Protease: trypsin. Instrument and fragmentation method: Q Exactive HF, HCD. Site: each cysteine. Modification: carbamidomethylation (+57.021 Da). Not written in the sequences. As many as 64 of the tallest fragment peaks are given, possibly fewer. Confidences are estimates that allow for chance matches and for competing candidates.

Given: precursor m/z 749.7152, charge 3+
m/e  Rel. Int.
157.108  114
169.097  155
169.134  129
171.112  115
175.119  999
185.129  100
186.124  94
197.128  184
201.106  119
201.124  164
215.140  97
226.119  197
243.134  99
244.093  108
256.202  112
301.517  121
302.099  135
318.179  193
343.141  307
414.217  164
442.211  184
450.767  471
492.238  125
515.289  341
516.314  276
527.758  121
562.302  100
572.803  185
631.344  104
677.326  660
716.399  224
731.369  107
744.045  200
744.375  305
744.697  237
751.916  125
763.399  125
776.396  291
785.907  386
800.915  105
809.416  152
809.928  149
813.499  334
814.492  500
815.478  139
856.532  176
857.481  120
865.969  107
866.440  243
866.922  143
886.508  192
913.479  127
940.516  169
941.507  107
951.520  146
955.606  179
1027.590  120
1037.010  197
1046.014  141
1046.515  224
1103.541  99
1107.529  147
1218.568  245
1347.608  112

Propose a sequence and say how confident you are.
RYLEDVPTEDEIRDVLER (prob. 99%)

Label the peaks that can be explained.
157.11: y1-H2O; 175.12: y1; 450.77: y7²⁺; 515.29: y8²⁺; 516.31: y4; 562.30: b4; 572.80: y9²⁺; 631.34: y5; 677.33: b5; 744.05: parent-NH3³⁺; 744.38: parent-NH3³⁺ iso1; 776.40: b6; 785.91: y13²⁺; 1037.01: b17²⁺; 1046.01: y17²⁺; 1046.52: y17²⁺ iso1; 1103.54: b9; 1218.57: b10; 1347.61: b11

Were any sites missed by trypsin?
The sequence shows 2: after R1 and R13.

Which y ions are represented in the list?
y1, y4, y5, y7, y8, y9, y13 and y17.

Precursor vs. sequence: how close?
With a calculated m/z of 749.7132, the error comes to +2.6 ppm.

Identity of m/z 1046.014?
The ion y17²⁺ accounts for m/z 1046.014: the last 17 residues (YLEDVPTEDEIRDVLER), charge 2+.